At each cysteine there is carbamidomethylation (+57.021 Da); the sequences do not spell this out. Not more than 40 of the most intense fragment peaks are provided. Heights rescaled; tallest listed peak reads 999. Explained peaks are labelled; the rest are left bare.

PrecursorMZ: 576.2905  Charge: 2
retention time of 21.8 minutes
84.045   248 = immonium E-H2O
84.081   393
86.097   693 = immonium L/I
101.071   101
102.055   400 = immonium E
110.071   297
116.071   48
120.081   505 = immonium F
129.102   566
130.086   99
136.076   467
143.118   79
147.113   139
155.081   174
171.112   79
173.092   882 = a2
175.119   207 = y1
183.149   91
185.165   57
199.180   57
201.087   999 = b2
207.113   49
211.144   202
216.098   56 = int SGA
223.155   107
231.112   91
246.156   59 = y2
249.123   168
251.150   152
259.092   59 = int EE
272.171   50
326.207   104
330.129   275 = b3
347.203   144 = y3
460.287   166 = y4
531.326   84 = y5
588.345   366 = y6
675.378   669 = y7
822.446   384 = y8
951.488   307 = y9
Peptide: AEEFSGALTAR - very high, 99%
Modifications: none | Molecular formula: C49H78N14O18 | Calculated mass: 1150.5619 Da | Error: +4.0 ppm | Backbone bonds with an ion: 9 of 10 | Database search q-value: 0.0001

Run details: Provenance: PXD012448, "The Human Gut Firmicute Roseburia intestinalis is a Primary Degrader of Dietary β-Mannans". The biological source of the sample is Roseburia intestinalis L1-82. Sample conditions: strain: L1-82; genome: PRJNA30005; medium: YCFA with 0.5% glucose; time: mid-exponential phase. Digestion was done with trypsin. Peptides were fragmented with HCD and the spectra were recorded on Q Exactive.